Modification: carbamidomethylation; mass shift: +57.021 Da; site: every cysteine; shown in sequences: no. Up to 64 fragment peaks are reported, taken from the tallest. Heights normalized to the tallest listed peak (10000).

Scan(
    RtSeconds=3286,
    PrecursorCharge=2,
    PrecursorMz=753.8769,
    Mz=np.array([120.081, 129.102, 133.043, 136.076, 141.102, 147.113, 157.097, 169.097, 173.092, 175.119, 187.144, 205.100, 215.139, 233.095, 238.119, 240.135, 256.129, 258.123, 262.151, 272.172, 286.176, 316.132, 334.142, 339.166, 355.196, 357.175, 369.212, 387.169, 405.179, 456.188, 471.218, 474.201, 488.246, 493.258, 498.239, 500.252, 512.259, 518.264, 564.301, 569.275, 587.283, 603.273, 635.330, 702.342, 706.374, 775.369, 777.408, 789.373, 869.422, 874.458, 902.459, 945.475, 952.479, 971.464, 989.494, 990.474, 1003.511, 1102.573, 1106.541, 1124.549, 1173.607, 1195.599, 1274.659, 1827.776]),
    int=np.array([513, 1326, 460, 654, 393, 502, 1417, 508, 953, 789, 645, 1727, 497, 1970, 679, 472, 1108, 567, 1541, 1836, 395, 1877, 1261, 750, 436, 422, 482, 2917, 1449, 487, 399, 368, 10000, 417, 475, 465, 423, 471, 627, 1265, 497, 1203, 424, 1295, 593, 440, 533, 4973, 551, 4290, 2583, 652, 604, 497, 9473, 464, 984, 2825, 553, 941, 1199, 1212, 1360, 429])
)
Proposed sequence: TMTAISLSVDPESR
Posterior probability: 0.99
Modified residues: none | Monoisotopic mass: 1505.7396 Da | Mass error: -0.2 ppm
Marked peaks: int(TA) (173.092), y1 (175.119), a2 (205.100), b2 (233.095), y2 (262.151), int(TAI) (286.176), b3-H2O (316.132), b3 (334.142), b4-H2O (387.169), b4 (405.179), y4-NH3 (471.218), y4 (488.246), b5-H2O (500.252), b5 (518.264), b6-H2O (587.283), y5 (603.273), y6 (702.342), y7 (789.373), y8 (902.459), y9 (989.494), y10 (1102.573), y11 (1173.607), y12 (1274.659)
Likely also present: EAEKPAATATATAAALAPSATIEPAAAATSASK, 4+, precursor 753.64. Ions: y1 (147.113), y5 (493.258), y6 (564.301), y8 (706.374), y9 (777.408), y10 (874.458), y11 (1003.511)

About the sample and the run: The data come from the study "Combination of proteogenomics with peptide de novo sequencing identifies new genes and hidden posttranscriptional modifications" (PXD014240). Material from Sordaria macrospora was analysed. Sample details: strain: R19027 (wild type); genotype: wild type; genome: PRJNA391581; material: mycelium; time: 7 days; medium: BMM liquid medium; method: trypsin digestion, pH 8. Protease: trypsin.